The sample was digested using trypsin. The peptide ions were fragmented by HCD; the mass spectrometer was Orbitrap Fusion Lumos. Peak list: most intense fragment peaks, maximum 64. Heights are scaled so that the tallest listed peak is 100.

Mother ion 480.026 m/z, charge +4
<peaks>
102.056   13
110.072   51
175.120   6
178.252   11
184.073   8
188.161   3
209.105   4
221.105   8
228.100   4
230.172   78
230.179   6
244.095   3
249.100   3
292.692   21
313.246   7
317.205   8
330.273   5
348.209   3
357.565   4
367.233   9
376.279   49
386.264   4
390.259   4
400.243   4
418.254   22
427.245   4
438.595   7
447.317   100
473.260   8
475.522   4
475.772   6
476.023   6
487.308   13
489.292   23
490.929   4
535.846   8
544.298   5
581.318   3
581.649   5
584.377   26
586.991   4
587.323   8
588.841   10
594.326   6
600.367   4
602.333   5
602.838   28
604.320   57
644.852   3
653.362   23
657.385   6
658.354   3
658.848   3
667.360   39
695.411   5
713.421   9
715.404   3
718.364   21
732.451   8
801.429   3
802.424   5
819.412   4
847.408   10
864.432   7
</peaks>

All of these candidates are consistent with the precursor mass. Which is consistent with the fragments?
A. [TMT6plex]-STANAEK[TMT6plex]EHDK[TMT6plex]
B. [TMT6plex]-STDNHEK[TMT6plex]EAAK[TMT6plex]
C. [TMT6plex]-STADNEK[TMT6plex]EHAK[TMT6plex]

Answer: C
Matched b and y ion counts: 4 for A, 5 for B and 19 for C.

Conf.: 0.99
Ions assigned: y2 447.317 | cleaved tag 230.172 | b4 604.320 | imm. H 110.072 | y1 376.279 | b8++ 667.360 | b7++ 602.838 | y3 584.377 | b3 489.292 | b2 418.254 | b5 718.364 | y3++ 292.692 | imm. E 102.056 | b6 847.408 | y4 713.421 | b1 317.205 | y5++ 535.846 | y7+++ 438.595 | y7++ 657.385 | b7-NH3++ 594.326 | prec-NH3++++ 13C 476.023 | prec-NH3++++ 475.772 | y4-H2O 695.411 | int(HA) 209.105 | b2-H2O 400.243 | y5+++ 357.565 | y6++ 600.367 | a2 390.259 | prec-H2O++++ 475.522 | a6 819.412 | b9+++ 490.929 | b8-NH3++ 658.848 | b8-H2O++ 658.354 | y4-H2O++ 348.209 | int(NE) 244.095